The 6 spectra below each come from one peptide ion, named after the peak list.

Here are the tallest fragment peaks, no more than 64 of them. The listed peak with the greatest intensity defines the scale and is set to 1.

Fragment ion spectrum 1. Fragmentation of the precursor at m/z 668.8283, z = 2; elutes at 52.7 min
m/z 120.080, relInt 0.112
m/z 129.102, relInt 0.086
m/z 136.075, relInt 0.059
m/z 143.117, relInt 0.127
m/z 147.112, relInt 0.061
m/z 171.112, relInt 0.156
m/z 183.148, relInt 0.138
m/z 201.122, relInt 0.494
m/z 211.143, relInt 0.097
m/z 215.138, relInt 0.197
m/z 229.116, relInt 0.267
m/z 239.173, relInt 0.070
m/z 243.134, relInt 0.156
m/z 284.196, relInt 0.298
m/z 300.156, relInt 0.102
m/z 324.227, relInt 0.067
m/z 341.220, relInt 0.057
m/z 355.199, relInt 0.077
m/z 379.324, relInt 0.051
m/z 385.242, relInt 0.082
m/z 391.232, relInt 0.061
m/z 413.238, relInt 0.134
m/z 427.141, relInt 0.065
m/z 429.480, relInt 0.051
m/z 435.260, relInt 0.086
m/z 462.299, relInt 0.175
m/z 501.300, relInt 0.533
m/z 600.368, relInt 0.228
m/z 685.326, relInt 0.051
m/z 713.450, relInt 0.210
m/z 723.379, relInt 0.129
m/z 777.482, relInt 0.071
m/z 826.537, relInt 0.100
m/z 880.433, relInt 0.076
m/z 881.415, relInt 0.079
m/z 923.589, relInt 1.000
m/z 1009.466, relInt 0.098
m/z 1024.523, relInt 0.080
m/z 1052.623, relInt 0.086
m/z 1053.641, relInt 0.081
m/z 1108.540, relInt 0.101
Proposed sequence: DIVEYYYLMK
How sure: 99%
Theoretical neutral mass: 1335.6421 Da; Source protein: DIOX_N domain-containing protein (lin-40, O61907); Protein's organism: Caenorhabditis elegans
Annotation: a2 201.12 | b2 229.12 | y8 1108.54 | y7 1009.47 | y1-H2O 129.10 | y6 880.43 | y1 147.11 | y3 391.23 | Imm-Y 136.08

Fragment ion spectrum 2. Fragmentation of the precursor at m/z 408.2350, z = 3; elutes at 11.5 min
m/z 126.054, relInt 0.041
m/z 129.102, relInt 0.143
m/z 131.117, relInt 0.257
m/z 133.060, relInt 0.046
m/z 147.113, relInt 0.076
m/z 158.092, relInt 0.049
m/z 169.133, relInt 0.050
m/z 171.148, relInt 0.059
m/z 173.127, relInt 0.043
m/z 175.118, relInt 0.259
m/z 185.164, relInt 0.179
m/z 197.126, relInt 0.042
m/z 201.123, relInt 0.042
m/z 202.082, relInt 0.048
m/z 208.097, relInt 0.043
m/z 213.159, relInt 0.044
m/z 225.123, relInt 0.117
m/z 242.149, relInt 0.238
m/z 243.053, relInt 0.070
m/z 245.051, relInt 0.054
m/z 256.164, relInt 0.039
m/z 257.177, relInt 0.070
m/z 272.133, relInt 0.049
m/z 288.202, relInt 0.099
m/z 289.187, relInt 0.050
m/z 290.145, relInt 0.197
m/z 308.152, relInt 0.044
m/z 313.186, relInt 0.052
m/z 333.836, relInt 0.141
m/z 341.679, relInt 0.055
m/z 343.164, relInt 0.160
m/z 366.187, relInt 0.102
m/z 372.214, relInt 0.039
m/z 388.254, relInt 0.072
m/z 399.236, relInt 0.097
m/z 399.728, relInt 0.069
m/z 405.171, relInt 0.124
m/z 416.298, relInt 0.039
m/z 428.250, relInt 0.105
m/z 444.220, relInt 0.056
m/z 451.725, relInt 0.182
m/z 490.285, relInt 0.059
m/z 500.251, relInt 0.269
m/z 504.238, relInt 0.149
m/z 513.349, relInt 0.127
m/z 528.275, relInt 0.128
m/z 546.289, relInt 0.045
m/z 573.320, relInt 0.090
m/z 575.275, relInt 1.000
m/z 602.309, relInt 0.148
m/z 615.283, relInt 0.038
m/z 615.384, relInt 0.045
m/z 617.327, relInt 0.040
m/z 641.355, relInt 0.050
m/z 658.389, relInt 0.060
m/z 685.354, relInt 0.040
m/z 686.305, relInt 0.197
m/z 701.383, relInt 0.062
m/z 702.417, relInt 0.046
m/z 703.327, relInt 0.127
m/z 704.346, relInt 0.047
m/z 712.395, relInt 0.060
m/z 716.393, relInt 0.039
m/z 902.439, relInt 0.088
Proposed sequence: DKHSELPLKR
How sure: 90%
Theoretical neutral mass: 1221.6830 Da; Source protein: UDP-Glucose Glycoprotein glucosylTransferase (uggt-1, Q9GPA0); Protein's organism: Caenorhabditis elegans
Annotation: y1 175.12 | y4 513.35 | y4(2+) 257.18 | y8(2+) 490.29 | y1-NH3 158.09 | y3 416.30

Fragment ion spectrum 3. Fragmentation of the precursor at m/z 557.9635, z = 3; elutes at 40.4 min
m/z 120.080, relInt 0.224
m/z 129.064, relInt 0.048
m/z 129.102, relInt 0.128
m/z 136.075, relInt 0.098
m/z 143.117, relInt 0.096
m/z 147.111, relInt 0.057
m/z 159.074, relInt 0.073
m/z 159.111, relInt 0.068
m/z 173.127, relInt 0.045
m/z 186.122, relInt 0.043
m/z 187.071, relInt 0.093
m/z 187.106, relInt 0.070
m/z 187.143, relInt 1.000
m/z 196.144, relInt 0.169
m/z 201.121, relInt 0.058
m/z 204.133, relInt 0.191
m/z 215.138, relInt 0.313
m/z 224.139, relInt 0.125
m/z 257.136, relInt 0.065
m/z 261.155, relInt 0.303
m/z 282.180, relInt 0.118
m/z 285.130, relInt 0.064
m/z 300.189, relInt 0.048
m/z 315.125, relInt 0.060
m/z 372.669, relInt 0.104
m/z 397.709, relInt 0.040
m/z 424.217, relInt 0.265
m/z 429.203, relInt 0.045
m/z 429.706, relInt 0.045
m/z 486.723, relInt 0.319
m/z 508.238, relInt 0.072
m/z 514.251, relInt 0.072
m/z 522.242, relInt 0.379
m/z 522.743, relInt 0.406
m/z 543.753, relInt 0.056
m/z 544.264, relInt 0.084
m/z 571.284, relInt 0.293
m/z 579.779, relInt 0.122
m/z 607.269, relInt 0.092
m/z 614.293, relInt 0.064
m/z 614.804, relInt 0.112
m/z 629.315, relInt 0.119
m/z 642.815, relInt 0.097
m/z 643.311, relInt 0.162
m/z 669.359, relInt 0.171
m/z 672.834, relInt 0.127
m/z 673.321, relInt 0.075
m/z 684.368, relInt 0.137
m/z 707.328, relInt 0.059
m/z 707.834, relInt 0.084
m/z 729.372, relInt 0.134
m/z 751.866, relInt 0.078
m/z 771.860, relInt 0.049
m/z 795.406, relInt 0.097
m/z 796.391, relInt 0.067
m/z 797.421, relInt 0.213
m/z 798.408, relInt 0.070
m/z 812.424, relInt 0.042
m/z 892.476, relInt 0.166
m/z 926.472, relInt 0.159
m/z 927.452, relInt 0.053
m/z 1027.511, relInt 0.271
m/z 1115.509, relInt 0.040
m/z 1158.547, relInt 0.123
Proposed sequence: TILSVMTEGAPRPDGK
How sure: 99%
Theoretical neutral mass: 1670.8662 Da; Source protein: ATP-citrate synthase (acly-2, P90731); Protein's organism: Caenorhabditis elegans
Annotation: a2 187.14 | b2 215.14 | y10 1027.51 | y8 797.42 | y2 204.13 | y6 669.36 | y9 926.47 | y14(2+) 729.37 | y1-H2O 129.10 | y13(2+) 672.83 | y11 1158.55 | y11(2+) 579.78 | y12(2+) 629.32 | LSV-H2O internal 282.18 | y10(2+) 514.25 | y2-NH3 187.11 | y1 147.11 | LSV internal 300.19 | y2-H2O 186.12

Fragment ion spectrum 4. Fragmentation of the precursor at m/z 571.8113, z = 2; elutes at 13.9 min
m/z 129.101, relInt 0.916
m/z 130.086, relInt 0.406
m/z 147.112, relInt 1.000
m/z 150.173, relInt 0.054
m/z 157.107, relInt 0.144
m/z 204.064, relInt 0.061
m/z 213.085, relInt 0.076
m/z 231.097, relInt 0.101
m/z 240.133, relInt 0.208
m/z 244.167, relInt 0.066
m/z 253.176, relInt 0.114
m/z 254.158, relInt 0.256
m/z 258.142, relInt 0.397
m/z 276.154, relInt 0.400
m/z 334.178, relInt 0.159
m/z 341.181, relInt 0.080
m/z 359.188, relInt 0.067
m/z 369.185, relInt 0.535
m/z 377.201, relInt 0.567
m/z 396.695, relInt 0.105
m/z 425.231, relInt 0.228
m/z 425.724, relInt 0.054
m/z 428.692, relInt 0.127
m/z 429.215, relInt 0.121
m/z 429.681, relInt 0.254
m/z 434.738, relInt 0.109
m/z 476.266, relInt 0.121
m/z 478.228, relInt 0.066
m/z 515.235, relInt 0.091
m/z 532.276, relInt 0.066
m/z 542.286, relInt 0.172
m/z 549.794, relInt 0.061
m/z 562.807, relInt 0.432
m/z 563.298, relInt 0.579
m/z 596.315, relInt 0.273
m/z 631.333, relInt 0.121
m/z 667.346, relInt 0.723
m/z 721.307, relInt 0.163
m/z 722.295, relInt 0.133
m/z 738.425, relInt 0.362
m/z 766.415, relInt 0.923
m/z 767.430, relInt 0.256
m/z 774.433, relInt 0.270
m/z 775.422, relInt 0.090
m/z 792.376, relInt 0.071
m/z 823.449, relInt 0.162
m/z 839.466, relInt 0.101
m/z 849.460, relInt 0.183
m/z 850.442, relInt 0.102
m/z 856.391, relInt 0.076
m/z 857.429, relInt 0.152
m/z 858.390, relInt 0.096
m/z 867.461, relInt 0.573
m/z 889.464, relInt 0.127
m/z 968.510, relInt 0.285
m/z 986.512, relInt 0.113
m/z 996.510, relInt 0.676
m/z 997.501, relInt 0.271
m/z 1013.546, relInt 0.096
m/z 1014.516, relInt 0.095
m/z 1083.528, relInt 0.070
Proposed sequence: RPDGVAAVTEK
How sure: 99%
Theoretical neutral mass: 1141.6091 Da; Source protein: CDK5RAP3 protein homolog (cdkr-3, Q9U2Y2); Protein's organism: Caenorhabditis elegans
Annotation: y1 147.11 | b8 766.42 | y1-H2O 129.10 | b7 667.35 | b10 996.51 | precursor-NH3(2+) 563.30 | b9 867.46 | y3 377.20 | b3 369.19 | precursor-H2O(2+) 562.81 | y1-NH3 130.09 | y2 276.15 | y2-H2O 258.14 | a8 738.43 | y10-H2O 968.51 | b6 596.32 | y8 774.43 | b2 254.16 | b9-H2O(2+) 425.23 | b9-H2O 849.46 | b7(2+) 334.18 | y9 889.46 | y4 476.27 | y10 986.51 | b9-NH3 850.44 | a9 839.47 | TE internal 231.10 | PD internal 213.09 | y3-H2O 359.19 | b9-NH3(2+) 425.72

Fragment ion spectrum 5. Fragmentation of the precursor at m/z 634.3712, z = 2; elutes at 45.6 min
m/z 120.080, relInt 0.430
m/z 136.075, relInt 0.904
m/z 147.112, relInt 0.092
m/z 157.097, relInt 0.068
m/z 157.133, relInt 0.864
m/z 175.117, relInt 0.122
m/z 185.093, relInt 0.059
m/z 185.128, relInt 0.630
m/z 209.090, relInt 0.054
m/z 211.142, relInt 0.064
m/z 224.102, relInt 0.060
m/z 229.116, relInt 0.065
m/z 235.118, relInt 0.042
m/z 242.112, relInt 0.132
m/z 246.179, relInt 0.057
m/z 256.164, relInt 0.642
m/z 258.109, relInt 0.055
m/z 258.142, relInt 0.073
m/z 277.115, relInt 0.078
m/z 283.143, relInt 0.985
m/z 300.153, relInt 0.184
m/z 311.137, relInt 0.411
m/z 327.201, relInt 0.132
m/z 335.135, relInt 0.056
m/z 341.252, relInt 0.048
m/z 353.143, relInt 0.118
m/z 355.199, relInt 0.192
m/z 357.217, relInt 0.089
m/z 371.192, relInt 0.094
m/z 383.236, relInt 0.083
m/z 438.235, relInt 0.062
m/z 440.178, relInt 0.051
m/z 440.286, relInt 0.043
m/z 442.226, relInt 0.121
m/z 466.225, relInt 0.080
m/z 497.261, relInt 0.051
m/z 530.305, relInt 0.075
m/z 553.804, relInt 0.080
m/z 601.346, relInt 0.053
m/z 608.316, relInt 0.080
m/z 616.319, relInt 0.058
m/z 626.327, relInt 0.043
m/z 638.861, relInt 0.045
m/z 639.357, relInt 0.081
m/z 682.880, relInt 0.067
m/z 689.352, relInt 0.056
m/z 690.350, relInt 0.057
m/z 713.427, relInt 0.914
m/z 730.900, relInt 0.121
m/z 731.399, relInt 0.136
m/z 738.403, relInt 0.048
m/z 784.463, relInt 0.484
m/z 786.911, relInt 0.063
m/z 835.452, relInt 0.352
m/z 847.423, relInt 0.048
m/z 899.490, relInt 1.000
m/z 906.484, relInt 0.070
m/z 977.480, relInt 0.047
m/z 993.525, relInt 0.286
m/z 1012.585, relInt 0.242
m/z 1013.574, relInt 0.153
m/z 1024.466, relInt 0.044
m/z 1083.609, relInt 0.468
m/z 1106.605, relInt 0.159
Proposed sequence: AIAIDAPLSAGIR
How sure: 99%
Theoretical neutral mass: 1266.7296 Da; Source protein: Chromatin target of PRMT1 protein C-terminal domain-containing protein (aly-1, Q17561); Protein's organism: Caenorhabditis elegans
Annotation: y9 899.49 | y7 713.43 | a2 157.13 | b3 256.16 | b2 185.13 | y8 784.46 | y11 1083.61 | AID internal 300.15 | y1 175.12 | AIDA internal 371.19 | y7(2+) 357.22 | ID internal 229.12 | PL internal 211.14

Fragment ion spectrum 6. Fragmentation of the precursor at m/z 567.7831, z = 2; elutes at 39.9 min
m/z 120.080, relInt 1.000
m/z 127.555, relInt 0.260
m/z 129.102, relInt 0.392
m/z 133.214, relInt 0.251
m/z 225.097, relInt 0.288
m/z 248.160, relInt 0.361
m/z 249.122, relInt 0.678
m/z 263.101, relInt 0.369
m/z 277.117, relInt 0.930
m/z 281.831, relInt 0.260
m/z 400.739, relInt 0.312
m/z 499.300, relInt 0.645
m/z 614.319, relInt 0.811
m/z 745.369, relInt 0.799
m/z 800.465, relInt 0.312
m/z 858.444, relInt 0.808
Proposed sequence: FEIMDGAPVR
How sure: 90%
Theoretical neutral mass: 1133.5539 Da; Source protein: Vacuolar protein sorting-associated protein 26 (vps-26, O01258); Protein's organism: Caenorhabditis elegans
Annotation: Imm-F 120.08 | b2 277.12 | y6 614.32 | y8 858.44 | y7 745.37 | a2 249.12 | y5 499.30

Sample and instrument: The specimen is from Caenorhabditis elegans. Immunoprecipitation-mass spectrometry was used to identify protein components of PGL granules in heat-stressed Caenorhabditis elegans embryos. GFP::PGL-3 was pulled down with GFP-Trap beads from extracts of embryos grown at 26 °C and compared with a GFP-only control pull-down. Conditions of this sample: material: embryos; treatment: heat stress (26 °C); extract: GFP-Trap immunoprecipitation. Proteins were subjected to digestion with trypsin. Precursors were fragmented using HCD; instrument: Orbitrap Exploris 480.